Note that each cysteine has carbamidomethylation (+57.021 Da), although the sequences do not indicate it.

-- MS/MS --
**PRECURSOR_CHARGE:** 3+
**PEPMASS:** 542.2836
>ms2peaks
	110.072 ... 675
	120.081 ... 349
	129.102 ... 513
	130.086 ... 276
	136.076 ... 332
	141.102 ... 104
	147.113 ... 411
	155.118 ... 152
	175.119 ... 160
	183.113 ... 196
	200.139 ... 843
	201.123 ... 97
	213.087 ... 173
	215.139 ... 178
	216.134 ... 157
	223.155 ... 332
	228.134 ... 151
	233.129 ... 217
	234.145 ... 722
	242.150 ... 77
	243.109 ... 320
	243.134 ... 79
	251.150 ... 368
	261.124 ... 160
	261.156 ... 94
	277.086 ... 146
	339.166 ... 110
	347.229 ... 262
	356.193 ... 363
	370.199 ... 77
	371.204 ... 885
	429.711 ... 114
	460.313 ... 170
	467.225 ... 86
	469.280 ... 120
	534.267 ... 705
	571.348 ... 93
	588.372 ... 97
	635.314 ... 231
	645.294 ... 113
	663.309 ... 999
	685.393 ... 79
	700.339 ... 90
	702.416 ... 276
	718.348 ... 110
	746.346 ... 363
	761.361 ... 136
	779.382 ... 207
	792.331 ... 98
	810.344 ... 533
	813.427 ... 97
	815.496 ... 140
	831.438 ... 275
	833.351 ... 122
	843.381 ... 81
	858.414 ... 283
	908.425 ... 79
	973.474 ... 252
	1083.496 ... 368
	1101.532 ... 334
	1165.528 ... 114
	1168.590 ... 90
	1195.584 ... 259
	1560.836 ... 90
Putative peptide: RVDYEM(ox)LNQLISK
Confidence: firm
Molecular formula: C70H117N19O23S; Monoisotopic mass: 1623.8290 Da; Cleavages seen: 10 of 12
Peak labels: 120.081: b2-NH3^2, 129.102: y1-H2O, 130.086: y1-NH3, 136.076: imm(Y), 147.113: y1, 183.113: internal IS-H2O, 200.139: internal LN-CO, 201.123: internal IS, 216.134: y2-H2O, 228.134: internal LN, 234.145: y2, 242.150: internal QL, 243.109: internal NQ, 277.086: internal EM(ox), 347.229: y3, 356.193: internal LNQ, 371.204: b3, 460.313: y4, 469.280: internal LNQL, 534.267: b4, 571.348: y5-NH3, 588.372: y5, 635.314: a5, 645.294: b5-H2O, 663.309: b5, 685.393: y6-NH3, 702.416: y6, 746.346: b6-CH4SO, 792.331: b6-H2O, 810.344: b6, 815.496: y7, 973.474: b8-CH4SO, 1101.532: b9-CH4SO, 1165.528: b9

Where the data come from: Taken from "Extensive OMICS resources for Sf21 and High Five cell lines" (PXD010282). The study's record names Spodoptera frugiperda and Trichoplusia ni. The sample: strain: Sf21; material: cells; extract: tryptic peptides, high pH reversed-phase prefractionated; method: MaxQuant Andromeda peak list, HCD FTMS. Protein digestion was performed with trypsin. Peaks come from MaxQuant's processed lists, in which most multiply charged fragments are given as 1+.